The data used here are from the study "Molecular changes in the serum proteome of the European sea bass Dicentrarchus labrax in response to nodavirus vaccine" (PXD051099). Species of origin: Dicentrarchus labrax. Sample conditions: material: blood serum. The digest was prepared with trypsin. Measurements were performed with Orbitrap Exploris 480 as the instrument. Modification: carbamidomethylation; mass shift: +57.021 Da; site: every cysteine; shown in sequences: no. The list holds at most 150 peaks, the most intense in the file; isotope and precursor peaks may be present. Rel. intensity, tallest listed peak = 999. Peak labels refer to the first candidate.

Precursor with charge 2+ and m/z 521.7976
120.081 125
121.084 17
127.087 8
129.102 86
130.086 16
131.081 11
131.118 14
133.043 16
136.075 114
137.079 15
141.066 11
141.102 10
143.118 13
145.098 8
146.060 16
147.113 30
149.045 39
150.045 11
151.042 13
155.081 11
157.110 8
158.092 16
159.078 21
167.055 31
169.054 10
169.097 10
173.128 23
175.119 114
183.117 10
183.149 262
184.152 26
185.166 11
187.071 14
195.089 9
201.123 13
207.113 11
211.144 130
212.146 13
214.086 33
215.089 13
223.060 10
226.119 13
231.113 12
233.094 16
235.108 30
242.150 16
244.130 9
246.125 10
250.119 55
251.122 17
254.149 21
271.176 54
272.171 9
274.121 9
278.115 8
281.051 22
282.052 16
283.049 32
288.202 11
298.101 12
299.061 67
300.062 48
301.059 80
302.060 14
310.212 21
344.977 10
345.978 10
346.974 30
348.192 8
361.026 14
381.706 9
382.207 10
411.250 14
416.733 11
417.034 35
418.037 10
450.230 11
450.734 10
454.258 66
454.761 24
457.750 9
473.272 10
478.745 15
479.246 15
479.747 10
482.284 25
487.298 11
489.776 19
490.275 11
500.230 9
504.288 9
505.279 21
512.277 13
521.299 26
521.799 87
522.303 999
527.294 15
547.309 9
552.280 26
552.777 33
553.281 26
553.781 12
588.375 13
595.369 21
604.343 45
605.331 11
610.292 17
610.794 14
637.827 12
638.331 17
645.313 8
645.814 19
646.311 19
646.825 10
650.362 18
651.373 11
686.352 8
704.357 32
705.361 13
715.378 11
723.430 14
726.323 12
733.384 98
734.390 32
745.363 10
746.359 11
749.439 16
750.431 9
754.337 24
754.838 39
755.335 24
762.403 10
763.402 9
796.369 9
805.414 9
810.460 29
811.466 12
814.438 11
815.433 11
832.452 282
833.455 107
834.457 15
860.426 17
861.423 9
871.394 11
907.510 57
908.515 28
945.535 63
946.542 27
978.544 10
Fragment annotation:
147.11 y1 +K
604.34 y5
733.38 y6 +E
832.45 y7 +V
416.73 y7++
945.54 y8 +I
473.27 y8++
211.14 b2 +PI
310.21 b3 +V
129.10 y1-H2O
130.09 y1-NH3
244.13 y2-H2O
715.38 y6-H2O
814.44 y7-H2O
183.15 a2
521.80 prec++
184.15 a2 isotope
212.15 b2 isotope
734.39 y6 isotope
833.46 y7 isotope
834.46 y7 2nd isotope
946.54 y8 isotope
Candidate peptides:
1. PIVESVRDK, almost certain, 98%
Calculated mass: 1041.5819 Da
Explained intensity: 28%
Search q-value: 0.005
Source protein: Apolipoprotein A-I (LOC127362115, A0A8P4GDQ8)
Species: Dicentrarchus labrax
Measured neutral mass: 1041.581 Da
Termini: one end was not made by the enzyme
Order not fixed by the main ion series: S5-D8